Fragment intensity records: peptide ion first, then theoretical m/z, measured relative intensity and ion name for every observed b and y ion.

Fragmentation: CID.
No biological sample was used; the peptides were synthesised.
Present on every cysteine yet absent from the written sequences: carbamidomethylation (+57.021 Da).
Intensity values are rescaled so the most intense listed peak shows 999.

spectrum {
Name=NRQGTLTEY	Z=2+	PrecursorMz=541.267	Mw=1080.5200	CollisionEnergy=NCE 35
#m/e,I,ion
182.081,259,y1
271.151,124,b2
279.143,1,b5++
311.124,131,y2
335.685,11,b6++
386.209,90,b7++
399.210,86,b3
412.171,257,y3
450.730,999,b8++
456.231,59,b4
484.246,31,y8++
525.255,139,y4
557.279,207,b5
626.303,49,y5
670.363,667,b6
683.325,38,y6
771.411,633,b7
811.383,150,y7
900.453,629,b8
967.484,3,y8
}

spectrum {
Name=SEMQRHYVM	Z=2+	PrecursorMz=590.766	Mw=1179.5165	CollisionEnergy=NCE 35
#m/e,I,ion
217.082,17,b2
249.127,27,y2
275.128,1,y4++
348.122,7,b3
353.179,1,y5++
385.174,83,b6++
412.190,11,y3
417.208,7,y6++
466.706,693,b7++
476.181,9,b4
482.728,139,y7++
516.240,999,b8++
547.250,9,y8++
549.249,27,y4
632.282,32,b5
705.350,33,y5
769.341,180,b6
833.409,33,y6
932.404,81,b7
964.449,26,y7
1031.473,10,b8
1093.492,1,y8
}

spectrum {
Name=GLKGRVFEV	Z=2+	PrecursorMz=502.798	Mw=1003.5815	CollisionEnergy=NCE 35
#m/e,I,ion
171.113,45,b2
247.129,25,y2
299.208,53,b3
306.203,9,b6++
325.187,2,y5++
356.229,66,b4
379.737,60,b7++
394.197,74,y3
417.745,999,y7++
444.259,612,b8++
474.287,154,y8++
493.266,478,y4
512.330,39,b5
611.399,89,b6
649.367,35,y5
706.388,710,y6
758.467,186,b7
834.483,214,y7
887.510,70,b8
947.567,1,y8
}

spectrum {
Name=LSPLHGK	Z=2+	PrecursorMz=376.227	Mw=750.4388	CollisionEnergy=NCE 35
#m/e,I,ion
147.113,6,y1
201.123,370,b2
204.134,12,y2
276.169,642,y5++
298.176,19,b3
303.174,2,b6++
319.685,45,y6++
341.193,34,y3
411.260,10,b4
454.277,17,y4
548.319,15,b5
551.330,999,y5
605.341,6,b6
638.362,63,y6
}

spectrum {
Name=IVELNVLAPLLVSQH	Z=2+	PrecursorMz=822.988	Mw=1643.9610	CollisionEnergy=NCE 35
#m/e,I,ion
284.135,4,y2
342.202,33,b3
371.167,112,y3
397.232,4,y7++
455.286,37,b4
470.236,62,y4
489.293,1,y9++
569.329,78,b5
583.320,54,y5
652.390,55,y12++
668.398,333,b6
696.404,11,y6
716.912,28,y13++
766.446,9,y14++
781.482,247,b7
793.457,999,y7
852.519,324,b8
864.494,813,y8
949.572,7,b9
977.578,909,y9
1062.656,35,b10
1076.646,147,y10
1175.740,61,b11
1190.689,152,y11
1274.808,150,b12
1303.773,40,y12
1361.840,6,b13
1432.816,13,y13
1489.899,3,b14
1531.884,1,y14
}

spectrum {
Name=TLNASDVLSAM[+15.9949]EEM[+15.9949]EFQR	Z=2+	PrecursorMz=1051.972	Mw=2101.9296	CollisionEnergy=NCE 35
#m/e,I,ion
303.178,28,y2
329.182,14,b3
400.219,23,b4
450.246,86,y3
487.251,24,b5
579.289,115,y4
601.744,16,y9++
602.278,34,b6
645.260,10,y10++
701.346,107,b7
726.324,136,y5
751.337,31,y12++
808.850,13,y13++
814.430,148,b8
855.367,161,y6
887.885,27,y15++
901.463,79,b9
944.906,87,y16++
972.500,85,b10
984.409,183,y7
1001.448,16,y17++
1119.535,61,b11
1131.445,376,y8
1202.482,332,y9
1248.578,48,b12
1289.514,999,y10
1377.620,55,b13
1402.598,458,y11
1501.666,123,y12
1524.656,52,b14
1616.693,67,y13
1653.698,66,b15
1703.725,65,y14
1774.762,18,y15
1800.767,32,b16
1888.805,4,y16
1928.825,48,b17
}

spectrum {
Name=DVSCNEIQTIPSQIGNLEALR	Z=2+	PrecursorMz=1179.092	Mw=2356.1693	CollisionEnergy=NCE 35
#m/e,I,ion
359.240,5,y3
462.165,1,b4
488.283,11,y4
576.208,2,b5
601.367,5,y5
655.875,1,y12++
705.251,13,b6
706.399,5,y13++
715.410,11,y6
770.428,1,y14++
772.431,68,y7
818.335,29,b7
826.970,1,y15++
885.515,37,y8
891.491,1,y16++
946.393,32,b8
948.513,7,y17++
1013.574,17,y9
1028.528,11,y18++
1047.441,31,b9
1072.044,5,y19++
1100.606,14,y10
1121.578,1,y20++
1160.525,148,b10
1197.659,999,y11
1257.578,1,b11
1310.743,55,y12
1344.610,2,b12
1411.790,48,y13
1472.669,6,b13
1539.849,43,y14
1585.753,15,b14
1642.774,1,b15
1652.933,9,y15
1756.817,2,b16
1781.976,3,y16
1869.901,4,b17
1896.019,1,y17
1998.944,4,b18
}

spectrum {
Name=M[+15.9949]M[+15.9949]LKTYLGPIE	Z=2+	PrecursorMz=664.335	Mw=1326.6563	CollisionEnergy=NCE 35
#m/e,I,ion
261.145,23,y2
295.078,80,b2
358.197,190,y3
408.162,72,b3
415.219,374,y4
457.230,1,b7++
485.740,19,b8++
517.300,5,y9++
528.303,126,y5
534.267,329,b9++
536.257,59,b4
590.809,999,b10++
590.818,999,y10++
637.305,44,b5
691.366,46,y6
792.414,57,y7
800.368,171,b6
913.452,686,b7
920.509,153,y8
970.474,400,b8
1033.593,114,y9
1067.526,11,b9
1180.610,40,b10
1180.628,40,y10
}

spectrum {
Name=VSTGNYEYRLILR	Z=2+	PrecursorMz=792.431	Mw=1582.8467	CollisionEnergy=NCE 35
#m/e,I,ion
288.155,112,b3
288.203,112,y2
345.177,27,b4
401.287,140,y3
417.271,336,y6++
459.220,14,b5
514.371,361,y4
535.749,38,b9++
563.324,90,y8++
592.291,39,b10++
620.346,68,y9++
622.283,44,b6
648.833,269,b11++
648.857,269,y10++
670.472,30,y5
699.380,469,y11++
705.375,48,b12++
742.896,190,y12++
751.326,63,b7
833.536,521,y6
914.389,15,b8
962.578,36,y7
1070.490,245,b9
1125.641,28,y8
1183.574,162,b10
1296.658,413,b11
1296.706,413,y10
1409.742,999,b12
1484.786,5,y12
}